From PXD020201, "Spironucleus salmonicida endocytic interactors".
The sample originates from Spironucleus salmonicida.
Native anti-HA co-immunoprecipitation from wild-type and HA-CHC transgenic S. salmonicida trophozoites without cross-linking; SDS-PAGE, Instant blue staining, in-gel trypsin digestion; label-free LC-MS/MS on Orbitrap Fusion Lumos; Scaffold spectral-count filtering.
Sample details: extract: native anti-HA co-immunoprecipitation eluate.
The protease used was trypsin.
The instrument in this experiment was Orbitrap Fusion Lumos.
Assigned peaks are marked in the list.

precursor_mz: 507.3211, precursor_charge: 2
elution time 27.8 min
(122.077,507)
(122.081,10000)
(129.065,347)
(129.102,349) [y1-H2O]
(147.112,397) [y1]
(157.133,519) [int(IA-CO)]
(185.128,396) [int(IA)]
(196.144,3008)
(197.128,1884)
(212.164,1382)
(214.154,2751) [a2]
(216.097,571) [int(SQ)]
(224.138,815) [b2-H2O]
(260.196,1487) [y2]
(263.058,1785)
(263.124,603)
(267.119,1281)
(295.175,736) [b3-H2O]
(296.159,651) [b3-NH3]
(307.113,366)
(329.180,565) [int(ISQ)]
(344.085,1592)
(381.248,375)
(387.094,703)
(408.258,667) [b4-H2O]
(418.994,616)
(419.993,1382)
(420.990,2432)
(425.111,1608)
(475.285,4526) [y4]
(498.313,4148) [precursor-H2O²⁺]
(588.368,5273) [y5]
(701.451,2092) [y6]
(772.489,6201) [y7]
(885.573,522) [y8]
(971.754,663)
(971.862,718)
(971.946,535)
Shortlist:
* QIALISQLK (confidence 0.99)
Chemical formula: C46H84N12O13
Calculated monoisotopic mass: 1012.6281 Da
Cleavages seen: 7 of 8
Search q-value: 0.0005
From protein: Uncharacterized protein (SS50377_13993, V6LMU4)
Organism: Spironucleus salmonicida
Order taken from the database: S6-Q7